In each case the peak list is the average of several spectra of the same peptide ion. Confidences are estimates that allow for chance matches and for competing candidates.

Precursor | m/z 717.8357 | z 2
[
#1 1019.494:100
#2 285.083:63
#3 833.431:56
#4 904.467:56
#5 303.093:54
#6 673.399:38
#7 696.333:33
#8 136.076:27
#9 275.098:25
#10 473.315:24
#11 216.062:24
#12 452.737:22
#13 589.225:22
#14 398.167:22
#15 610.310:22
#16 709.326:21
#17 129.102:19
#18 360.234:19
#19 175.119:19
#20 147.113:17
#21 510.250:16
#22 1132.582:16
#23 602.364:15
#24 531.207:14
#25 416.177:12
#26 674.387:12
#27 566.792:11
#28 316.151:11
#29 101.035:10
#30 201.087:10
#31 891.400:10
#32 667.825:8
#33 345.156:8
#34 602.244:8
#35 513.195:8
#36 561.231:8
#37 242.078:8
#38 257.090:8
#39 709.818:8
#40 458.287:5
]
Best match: (carb)-GDSLDAC(cam)AELGRK - almost certain
Molecular formula: C56H95N19O23S
Calculated mass: 1433.6569 Da
Intensity explained: 82%
Protein: PEP-dependent dihydroxyacetone kinase, dihydroxyacetone-binding subunit DhaK (dhaK, P76015)
Location: 167-179
Taxon: Escherichia coli
Order not shown by the fragments: G11-R12
Interpreted peaks: 101.035 = b1; 129.102 = y1-H2O; 147.113 = y1; 201.087 = internal AE; 216.062 = b2; 275.098 = a3; 285.083 = b3-H2O; 303.093 = b3; 316.151 = internal DSL; 360.234 = y3; 398.167 = b4-H2O; 416.177 = b4; 452.737 = y8(2+); 473.315 = y4; 510.250 = y9(2+); 513.195 = b5-H2O; 531.207 = b5; 566.792 = y10(2+); 602.244 = b6; 602.364 = y5; 610.310 = y11(2+); 667.825 = y12(2+); 673.399 = y6; 709.326 = prec-NH3(2+); 709.818 = prec-NH3(2+) 13C; 833.431 = y7; 904.467 = y8; 1019.494 = y9; 1132.582 = y10

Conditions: Derived from Escherichia coli. Fragmentation | HCD.